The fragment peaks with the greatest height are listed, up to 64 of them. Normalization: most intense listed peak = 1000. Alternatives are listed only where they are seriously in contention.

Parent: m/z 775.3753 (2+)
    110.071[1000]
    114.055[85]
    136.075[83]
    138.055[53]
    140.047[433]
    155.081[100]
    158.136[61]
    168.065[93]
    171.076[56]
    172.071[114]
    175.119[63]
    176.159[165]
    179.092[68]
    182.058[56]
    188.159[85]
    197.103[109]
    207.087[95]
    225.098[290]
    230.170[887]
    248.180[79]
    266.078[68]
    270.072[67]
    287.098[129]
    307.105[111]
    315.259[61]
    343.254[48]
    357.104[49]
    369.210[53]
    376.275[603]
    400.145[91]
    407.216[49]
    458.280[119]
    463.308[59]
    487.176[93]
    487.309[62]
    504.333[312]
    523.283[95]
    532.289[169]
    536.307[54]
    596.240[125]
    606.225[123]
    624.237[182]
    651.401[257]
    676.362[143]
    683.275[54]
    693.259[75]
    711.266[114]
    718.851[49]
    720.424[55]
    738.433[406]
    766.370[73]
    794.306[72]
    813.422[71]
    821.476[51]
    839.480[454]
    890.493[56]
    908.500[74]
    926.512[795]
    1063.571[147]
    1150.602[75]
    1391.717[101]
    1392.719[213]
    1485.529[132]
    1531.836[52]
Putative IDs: {"[Acetyl]-AGNDSHSTSFQK[TMT6plex]": "very strong, 99%"}
Calculated monoisotopic mass: 1548.7371 Da | Matched intensity: 72% | Backbone bonds with an ion: 10 of 11 | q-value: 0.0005 | Measured neutral mass: 1548.736 Da | Order not fixed by the main ion series: N3-D4
Assigned peaks: 110.071 imm H, 230.170 cleaved tag, 926.512 y6, 376.275 y1, 839.480 y5, 738.433 y4, 504.333 y2, 225.098 internal SH, 651.401 y3, 624.237 b6, 532.289 y7++, 1063.571 y7, 287.098 internal GND, 596.240 a6, 606.225 b6-H2O, 172.071 internal GN, 711.266 b7, 197.103 internal SH-CO, 207.087 internal SH-H2O, 523.283 y7-H2O++, 487.176 b5, 400.145 b4, 114.055 b1, 693.259 b7-H2O, 1150.602 y8, 908.500 y6-H2O, 766.370 prec-H2O++, 794.306 b8-H2O, 487.309 y2-NH3, 171.076 b2, 720.424 y4-H2O, 683.275 a7, 821.476 y5-H2O, 718.851 y11++

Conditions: Species of origin: Nematostella vectensis. Sample conditions: material: decellularized mesoglea (extracellular matrix). Protein cleavage by trypsin. Analysis was carried out on Q Exactive.